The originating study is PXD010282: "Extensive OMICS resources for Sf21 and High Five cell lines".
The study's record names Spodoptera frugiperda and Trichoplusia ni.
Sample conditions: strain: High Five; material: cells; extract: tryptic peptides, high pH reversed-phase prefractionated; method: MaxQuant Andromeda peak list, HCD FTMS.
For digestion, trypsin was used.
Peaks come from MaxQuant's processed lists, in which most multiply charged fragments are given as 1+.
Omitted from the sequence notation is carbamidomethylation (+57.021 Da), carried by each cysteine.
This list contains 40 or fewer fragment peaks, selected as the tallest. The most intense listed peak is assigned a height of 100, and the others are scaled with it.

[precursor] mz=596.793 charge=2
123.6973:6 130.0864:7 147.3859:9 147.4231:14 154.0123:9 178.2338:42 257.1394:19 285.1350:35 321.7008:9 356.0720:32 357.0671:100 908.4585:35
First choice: HFVTCNLSSK (prob. 60%); or another sequence or form (prob. 40%)
Measured neutral mass: 1191.571 Da
Fragment matches: [(908.4585, "y8+"), (285.1350, "b2+"), (130.0864, "y1-NH3+"), (257.1394, "a2+")]